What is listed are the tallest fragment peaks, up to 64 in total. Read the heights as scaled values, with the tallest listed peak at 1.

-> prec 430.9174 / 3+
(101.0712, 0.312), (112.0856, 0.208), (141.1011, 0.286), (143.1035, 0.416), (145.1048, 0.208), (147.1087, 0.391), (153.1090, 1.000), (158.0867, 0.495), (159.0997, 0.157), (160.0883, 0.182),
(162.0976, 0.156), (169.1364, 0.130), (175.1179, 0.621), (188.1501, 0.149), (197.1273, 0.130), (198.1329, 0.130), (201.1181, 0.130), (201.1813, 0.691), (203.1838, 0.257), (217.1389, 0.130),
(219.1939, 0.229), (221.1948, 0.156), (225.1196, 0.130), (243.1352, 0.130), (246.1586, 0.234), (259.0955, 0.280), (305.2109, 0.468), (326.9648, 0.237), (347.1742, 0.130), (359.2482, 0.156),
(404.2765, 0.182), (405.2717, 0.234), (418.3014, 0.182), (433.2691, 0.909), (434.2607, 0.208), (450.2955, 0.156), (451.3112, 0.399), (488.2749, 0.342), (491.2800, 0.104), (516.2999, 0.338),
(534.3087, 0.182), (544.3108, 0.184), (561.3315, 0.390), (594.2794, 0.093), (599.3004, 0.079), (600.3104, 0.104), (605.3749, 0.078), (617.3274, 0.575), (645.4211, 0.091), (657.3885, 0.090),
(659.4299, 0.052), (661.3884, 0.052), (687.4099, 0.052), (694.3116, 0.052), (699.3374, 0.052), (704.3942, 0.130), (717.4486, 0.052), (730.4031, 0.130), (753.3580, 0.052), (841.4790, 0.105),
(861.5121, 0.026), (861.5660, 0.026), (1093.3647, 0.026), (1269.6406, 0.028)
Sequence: [+304.2054]-QQLEELAR - 99%
Formula: C48[13C]7H95N16[15N]O18
Monoisotopic mass: 1289.7246 Da
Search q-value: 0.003
Source protein: Glutathione synthetase (GSS, P48637)
Residues whose order the peaks leave open: E5-L6
What each peak is: 175.12 y1, 246.16 y2, 488.27 y4, 617.33 y5, 730.40 y6, 433.27 b1, 561.33 b2, 600.31 y5-17, 544.31 b2-17, 657.39 b3-17, 405.27 a1, 101.07 immonium Q, 112.09 immonium R-17, 305.21 intact tag

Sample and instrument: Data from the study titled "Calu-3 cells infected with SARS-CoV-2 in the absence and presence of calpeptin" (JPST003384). Species sampled: Homo sapiens. The sample: strain: Calu-3; material: cells. Proteins were digested with trypsin. What were the spectra measured on? TripleTOF 5600.